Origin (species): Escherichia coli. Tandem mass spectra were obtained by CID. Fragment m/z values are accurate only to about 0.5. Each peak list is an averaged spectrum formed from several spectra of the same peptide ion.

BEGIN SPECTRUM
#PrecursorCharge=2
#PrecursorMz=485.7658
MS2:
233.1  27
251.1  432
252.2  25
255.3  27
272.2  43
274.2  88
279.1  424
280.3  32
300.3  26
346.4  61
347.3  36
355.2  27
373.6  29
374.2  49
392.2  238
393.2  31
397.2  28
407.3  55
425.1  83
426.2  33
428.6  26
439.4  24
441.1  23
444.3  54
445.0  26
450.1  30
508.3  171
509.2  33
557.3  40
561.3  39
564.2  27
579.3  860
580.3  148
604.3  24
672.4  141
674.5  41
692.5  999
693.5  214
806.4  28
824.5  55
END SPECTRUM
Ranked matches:
- DYLATFLK [99%]
Chemical formula: C47H71N9O13
Matched intensity: 80%
From protein: Pyruvate/proton symporter BtsT (btsT, P39396)
Taxon: Escherichia coli
Order not shown by the fragments: D1-Y2, F6-L7
Identified fragments: a2 = 251.1, b2 = 279.1, b3-H2O = 374.2, b3 = 392.2, b3 M+1 = 393.2, y3 = 407.3, y4 = 508.3, y4 M+1 = 509.2, y5-H2O = 561.3, b5 = 564.2, y5 = 579.3, y5 M+1 = 580.3, y6-H2O = 674.5, y6 = 692.5, y6 M+1 = 693.5, b7-H2O = 806.4, b7 = 824.5